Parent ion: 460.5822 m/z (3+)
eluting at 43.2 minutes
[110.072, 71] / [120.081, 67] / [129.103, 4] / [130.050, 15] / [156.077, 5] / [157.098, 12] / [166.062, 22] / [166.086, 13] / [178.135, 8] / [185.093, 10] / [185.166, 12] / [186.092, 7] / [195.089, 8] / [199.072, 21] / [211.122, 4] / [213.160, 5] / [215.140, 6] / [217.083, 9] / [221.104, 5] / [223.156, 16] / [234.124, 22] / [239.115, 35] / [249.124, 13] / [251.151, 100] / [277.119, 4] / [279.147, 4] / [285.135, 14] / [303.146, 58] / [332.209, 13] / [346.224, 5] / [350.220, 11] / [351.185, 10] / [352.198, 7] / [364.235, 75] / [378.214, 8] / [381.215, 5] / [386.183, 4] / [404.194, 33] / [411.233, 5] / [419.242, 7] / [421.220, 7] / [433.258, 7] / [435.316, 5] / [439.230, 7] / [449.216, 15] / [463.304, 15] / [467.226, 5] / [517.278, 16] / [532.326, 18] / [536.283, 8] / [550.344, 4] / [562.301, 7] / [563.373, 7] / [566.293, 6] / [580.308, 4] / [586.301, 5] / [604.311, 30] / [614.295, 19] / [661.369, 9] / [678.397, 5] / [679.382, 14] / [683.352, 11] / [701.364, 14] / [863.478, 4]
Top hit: IHLVSEPSITHF (very strong)
Molecular formula: C64H98N16O18
Calculated monoisotopic mass: 1378.7245 Da
Precursor error: +0.2 ppm
Cleavages seen: 9 of 11
Protein: DNA repair protein XRCC4 (XRCC4, Q13426)
Residues: 8-19
Residues the ladder does not order: I1-H2, S5-E6
Matched peaks:
H immonium 110.072
F immonium 120.081
internal-PS-CO 157.098
y1 166.086
internal-PS 185.093
internal-LV-CO 185.166
internal-SE-H2O 199.072
internal-TH-CO 211.122
internal-LV 213.160
internal-IT 215.140
internal-SE 217.083
internal-TH-H2O 221.104
a2 223.156
internal-TH 239.115
b2 251.151
y2-H2O 285.135
y2 303.146
b3-H2O 346.224
internal-HLV 350.220
y6²⁺ 351.185
internal-ITH 352.198
b3 364.235
y3-H2O 386.183
y3 404.194
internal-SITH 439.230
b4 463.304
y4 517.278
b5-H2O 532.326
internal-PSITH 536.283
y5-H2O 586.301
y5 604.311
b6-H2O 661.369
b6 679.382
y6-H2O 683.352
y6 701.364

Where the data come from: Source organism: Homo sapiens. The experiment used HCD for fragmentation.